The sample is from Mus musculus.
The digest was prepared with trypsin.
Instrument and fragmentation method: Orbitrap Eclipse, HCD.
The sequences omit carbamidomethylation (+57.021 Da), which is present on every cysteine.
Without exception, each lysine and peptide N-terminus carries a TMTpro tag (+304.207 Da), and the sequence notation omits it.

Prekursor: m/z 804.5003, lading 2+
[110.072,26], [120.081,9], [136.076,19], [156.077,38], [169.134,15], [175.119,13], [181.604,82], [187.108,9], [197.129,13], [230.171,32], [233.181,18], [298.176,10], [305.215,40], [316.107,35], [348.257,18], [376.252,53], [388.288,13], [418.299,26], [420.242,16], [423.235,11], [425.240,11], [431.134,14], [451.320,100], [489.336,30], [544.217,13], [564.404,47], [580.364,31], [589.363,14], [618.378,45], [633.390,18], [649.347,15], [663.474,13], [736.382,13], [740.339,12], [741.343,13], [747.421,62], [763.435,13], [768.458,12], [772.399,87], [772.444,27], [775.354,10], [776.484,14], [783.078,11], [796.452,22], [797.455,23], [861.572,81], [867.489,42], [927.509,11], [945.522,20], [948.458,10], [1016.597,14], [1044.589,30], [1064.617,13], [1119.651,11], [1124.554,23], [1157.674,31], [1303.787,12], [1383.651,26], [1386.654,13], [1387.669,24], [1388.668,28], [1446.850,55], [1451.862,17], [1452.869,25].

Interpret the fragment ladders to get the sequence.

The precursor m/z of 804.5003 at charge 2+ translates to a neutral mass of 1606.986 Da.

Start at 19.018 (water plus a proton) and follow the y series from the C-terminus:
y1 451.320: +432.302 = K(+304.21)
y2 564.404: +113.084 = L/I
y3 663.474: +99.070 = V
y5 861.572: +198.098 = a gap (could be P + T, in either order)
y7 1119.651: +258.079 = a gap consistent with E + E
Remaining mass between the last y ion and MH+: 488.34 = a gap (could be A + L/I, after taking off the terminal +304.21, in either order)

b series, N-terminal residue first, counted from a proton (1.007):
b1 376.252: +375.245 = A with the terminal +304.21
b2 489.336: +113.084 = L/I
b3 618.378: +129.042 = E
b4 747.421: +129.043 = E
b6 945.522: +198.101 = a gap (could be P + T, in either order)
b7 1044.589: +99.067 = V
b8 1157.674: +113.085 = L/I
Whole peptide (MH+, less water) minus the last b ion: 432.31 = K(+304.21)

That gives ALEE(198.101 Da)VLK; these steps do not settle the rest. Each L may be isoleucine.

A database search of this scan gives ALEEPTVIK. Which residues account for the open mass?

198.101 Da is PT, whose residues add up to 198.100.
The peptide's calculated mass is 1606.979 Da.

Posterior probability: 0.99
Fragment annotation:
451.320: y1
861.572: y5
747.421: b4
376.252: b1
564.404: y2
618.378: b3
305.215: intact tag
1157.674: b8
489.336: b2
1044.589: b7
945.522: b6
348.257: a1
1016.597: a7
663.474: y3
1119.651: y7
927.509: b6-H2O
298.176: int PTV